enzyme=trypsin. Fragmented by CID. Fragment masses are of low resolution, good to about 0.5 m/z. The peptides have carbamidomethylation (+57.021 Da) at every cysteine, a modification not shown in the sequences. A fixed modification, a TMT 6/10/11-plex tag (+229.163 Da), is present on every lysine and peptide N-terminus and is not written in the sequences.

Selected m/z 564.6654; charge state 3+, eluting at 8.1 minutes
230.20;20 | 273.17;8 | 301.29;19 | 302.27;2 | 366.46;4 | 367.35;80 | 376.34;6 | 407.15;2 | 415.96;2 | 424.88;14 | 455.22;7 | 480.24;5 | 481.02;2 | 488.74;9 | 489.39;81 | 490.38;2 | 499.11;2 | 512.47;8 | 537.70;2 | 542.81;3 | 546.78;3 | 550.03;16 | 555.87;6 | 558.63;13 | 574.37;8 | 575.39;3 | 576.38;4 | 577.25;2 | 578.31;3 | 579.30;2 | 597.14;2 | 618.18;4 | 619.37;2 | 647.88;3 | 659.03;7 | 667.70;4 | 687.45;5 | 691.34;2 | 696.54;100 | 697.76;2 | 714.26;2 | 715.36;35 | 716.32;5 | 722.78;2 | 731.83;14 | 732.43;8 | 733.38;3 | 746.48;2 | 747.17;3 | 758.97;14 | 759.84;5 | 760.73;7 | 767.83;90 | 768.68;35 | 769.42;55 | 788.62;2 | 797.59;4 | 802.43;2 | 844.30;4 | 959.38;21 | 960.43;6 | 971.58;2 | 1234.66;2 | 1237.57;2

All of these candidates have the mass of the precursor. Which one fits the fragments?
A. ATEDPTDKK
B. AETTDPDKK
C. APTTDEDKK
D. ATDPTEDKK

Chosen: C (APTTDEDKK).

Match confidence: near certain, 99%
Peak identities: 696.54: y8^2+, 489.39: y4^2+, 367.35: y2^2+, 715.36: b5, 959.38: b7, 301.29: b1, 424.88: y3^2+, 558.63: p-18^3+, 273.17: a1, 659.03: b8^2+, 960.43: b7 iso1, 376.34: y1, 716.32: b5 iso1, 844.30: b6, 546.78: y5^2+, 647.88: y7^2+